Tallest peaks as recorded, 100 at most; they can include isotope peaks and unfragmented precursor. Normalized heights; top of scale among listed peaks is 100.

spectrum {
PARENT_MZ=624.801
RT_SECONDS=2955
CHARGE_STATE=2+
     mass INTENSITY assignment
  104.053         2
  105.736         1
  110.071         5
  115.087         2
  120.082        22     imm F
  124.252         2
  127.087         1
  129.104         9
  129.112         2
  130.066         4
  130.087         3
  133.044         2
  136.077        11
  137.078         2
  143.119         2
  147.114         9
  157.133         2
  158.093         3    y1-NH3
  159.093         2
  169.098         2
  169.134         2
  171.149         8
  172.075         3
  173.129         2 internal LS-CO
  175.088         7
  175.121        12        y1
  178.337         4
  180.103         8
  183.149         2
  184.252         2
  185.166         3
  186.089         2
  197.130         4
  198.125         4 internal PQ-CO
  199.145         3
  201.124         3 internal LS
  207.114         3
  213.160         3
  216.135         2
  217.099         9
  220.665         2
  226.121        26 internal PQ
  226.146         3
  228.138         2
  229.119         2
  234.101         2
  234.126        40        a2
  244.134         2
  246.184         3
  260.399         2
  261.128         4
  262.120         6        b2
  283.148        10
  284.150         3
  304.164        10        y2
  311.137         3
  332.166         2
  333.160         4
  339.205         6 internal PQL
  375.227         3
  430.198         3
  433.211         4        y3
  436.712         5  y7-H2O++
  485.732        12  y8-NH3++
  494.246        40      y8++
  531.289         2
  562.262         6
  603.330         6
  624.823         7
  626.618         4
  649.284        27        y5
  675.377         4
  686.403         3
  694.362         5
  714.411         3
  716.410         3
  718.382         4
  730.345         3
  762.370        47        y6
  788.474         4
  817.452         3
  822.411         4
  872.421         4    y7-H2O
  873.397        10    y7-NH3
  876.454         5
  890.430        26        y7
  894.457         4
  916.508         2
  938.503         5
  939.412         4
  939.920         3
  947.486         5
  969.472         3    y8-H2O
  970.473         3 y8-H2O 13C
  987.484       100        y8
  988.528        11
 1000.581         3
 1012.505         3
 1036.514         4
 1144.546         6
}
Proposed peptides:
1. NFPQLSEEER | very high
Modifications: none
Elemental formula: C53H81N15O20
Calculated monoisotopic mass: 1247.5782 Da
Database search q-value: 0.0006
From protein: Transmembrane protein 41B (TMEM41B, Q5BJD5)
Protein's organism: Homo sapiens
Order taken from the database: N1-F2, S6-E7

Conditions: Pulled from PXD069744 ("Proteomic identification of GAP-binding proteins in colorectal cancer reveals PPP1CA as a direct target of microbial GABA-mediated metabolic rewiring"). Sample origin: Homo sapiens. Experimental condition: strain: RKO; material: cell lysate; health: colorectal cancer; treatment: vehicle (DMSO). Proteins were digested with trypsin. Fragmentation: HCD; instrument: Orbitrap Fusion Lumos.